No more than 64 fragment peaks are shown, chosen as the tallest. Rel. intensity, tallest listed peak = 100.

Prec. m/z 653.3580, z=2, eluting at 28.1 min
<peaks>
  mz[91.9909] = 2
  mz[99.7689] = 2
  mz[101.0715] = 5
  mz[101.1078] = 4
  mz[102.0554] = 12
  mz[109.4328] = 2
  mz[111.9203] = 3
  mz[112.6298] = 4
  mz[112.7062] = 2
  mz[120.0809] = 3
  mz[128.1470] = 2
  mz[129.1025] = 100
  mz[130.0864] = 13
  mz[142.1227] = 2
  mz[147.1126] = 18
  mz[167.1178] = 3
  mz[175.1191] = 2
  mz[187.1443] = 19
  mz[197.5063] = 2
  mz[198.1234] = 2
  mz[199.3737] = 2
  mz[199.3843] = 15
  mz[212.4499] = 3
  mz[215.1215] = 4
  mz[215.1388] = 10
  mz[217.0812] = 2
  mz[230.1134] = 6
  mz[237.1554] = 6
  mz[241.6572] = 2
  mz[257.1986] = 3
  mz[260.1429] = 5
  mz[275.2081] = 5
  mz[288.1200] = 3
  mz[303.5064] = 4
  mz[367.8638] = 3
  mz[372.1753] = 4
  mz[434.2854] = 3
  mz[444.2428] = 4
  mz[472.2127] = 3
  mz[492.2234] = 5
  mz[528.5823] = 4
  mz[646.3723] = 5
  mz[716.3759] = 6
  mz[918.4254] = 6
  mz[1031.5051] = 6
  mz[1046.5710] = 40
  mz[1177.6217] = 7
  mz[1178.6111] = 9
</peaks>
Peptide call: KMSAEIEELKK (confidence 99%)
PTMs: none
Elemental formula: C56H100N14O19S
Precursor mass error: +0.4 ppm
Matched intensity: 61%
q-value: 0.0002
Neutral mass: 1304.701 Da
Order not shown by the fragments: S3-I6
Peak annotations: y1+ (147.1126), y2+ (275.2081), y5+ (646.3723), y9+ (1046.5710), y10+ (1177.6217), b2+ (260.1429), b8+ (918.4254), b9+ (1031.5051), y1-H2O+ (129.1025), y1-NH3+ (130.0864), y2-H2O+ (257.1986), a1+ (101.1078), int(SAE) (288.1200), int(EIE) (372.1753), E immonium (102.0554)

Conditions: Taxon: Schistosoma mansoni. The sample: material: esophageal fragment; time: adult, 45 days after mouse infection. Protease: trypsin.